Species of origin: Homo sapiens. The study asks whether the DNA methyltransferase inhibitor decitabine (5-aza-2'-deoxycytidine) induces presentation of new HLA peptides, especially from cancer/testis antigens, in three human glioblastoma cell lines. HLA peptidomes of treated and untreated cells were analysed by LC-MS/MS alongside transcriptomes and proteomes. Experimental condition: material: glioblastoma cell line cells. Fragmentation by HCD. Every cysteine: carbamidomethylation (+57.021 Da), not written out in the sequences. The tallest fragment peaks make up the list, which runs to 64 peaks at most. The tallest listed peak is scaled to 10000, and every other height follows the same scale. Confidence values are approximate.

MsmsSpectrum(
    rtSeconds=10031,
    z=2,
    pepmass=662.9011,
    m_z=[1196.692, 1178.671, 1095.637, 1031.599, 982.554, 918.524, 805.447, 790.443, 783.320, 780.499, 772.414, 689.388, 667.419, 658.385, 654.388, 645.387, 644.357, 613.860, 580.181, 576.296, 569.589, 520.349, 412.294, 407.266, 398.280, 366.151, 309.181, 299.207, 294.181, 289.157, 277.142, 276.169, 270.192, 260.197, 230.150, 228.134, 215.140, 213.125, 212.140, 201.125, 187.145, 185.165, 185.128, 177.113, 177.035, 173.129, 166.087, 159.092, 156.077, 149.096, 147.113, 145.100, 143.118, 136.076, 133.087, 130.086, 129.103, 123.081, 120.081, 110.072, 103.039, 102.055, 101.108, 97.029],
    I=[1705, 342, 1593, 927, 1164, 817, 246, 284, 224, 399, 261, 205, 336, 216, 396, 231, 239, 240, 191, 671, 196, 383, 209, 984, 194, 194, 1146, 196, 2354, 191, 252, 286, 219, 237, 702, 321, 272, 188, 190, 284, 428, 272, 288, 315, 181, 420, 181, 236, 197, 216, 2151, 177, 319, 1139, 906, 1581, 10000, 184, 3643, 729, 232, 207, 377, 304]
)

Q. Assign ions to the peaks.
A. 147.113 y1 +K, 294.181 y2 +F, 407.266 y3 +L, 520.349 y4 +L, 667.419 y5 +F, 780.499 y6 +I, 982.554 y8 +SD, 1095.637 y9 +L, 1196.692 y10 +T, 230.150 b2 +KT, 658.385 b6, 805.447 b7 +F, 918.524 b8 +L, 1031.599 b9 +L, 1178.671 b10 +F, 129.103 y1-H2O, 130.086 y1-NH3, 276.169 y2-H2O, 212.140 b2-H2O, 213.125 b2-NH3, 101.108 a1, 654.388 precursor-NH3++, 173.129 int LS-CO, 187.145 int TL-CO, 201.125 int LS, 215.140 int TL, 120.081 Imm-F

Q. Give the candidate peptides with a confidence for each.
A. KTLSDIFLLFK (confidence 0.99)

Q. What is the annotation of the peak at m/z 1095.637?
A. m/z 1095.637 is y9: the last 9 residues (LSDIFLLFK), charge 1+.

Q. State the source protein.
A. Translation initiation factor eIF2 assembly protein (CDC123, O75794), residues 125 to 135.

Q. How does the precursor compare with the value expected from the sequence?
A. Taking 662.8974 as the calculated m/z, the error equals +5.6 ppm.